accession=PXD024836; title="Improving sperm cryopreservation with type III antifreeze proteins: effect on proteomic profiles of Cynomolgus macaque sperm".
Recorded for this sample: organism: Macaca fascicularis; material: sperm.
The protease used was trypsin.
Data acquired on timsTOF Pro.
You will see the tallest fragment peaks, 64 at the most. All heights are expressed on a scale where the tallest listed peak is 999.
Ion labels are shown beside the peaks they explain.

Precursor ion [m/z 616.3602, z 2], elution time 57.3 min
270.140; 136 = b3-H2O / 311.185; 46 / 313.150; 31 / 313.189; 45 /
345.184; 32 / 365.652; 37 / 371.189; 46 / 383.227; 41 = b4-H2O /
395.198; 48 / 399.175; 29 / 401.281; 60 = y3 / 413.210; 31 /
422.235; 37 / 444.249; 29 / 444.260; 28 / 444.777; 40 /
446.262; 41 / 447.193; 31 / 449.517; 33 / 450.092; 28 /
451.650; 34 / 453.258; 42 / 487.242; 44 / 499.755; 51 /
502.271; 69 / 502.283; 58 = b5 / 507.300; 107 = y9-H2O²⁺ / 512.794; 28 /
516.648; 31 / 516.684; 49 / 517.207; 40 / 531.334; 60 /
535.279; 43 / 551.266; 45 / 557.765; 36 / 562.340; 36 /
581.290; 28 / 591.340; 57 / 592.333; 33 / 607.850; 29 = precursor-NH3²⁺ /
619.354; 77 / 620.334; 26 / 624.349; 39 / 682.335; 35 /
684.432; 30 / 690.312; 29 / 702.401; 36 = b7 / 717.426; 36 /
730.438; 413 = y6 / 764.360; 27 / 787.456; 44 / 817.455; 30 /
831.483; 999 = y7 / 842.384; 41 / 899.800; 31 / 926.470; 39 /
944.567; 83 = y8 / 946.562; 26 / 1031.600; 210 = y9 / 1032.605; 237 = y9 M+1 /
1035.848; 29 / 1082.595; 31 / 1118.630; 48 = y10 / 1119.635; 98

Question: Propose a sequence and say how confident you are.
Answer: LSSITLSELIR
Posterior probability: 0.99
Not ruled out: -

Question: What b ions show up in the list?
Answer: b5 and b7.

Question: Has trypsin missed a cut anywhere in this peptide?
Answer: Zero.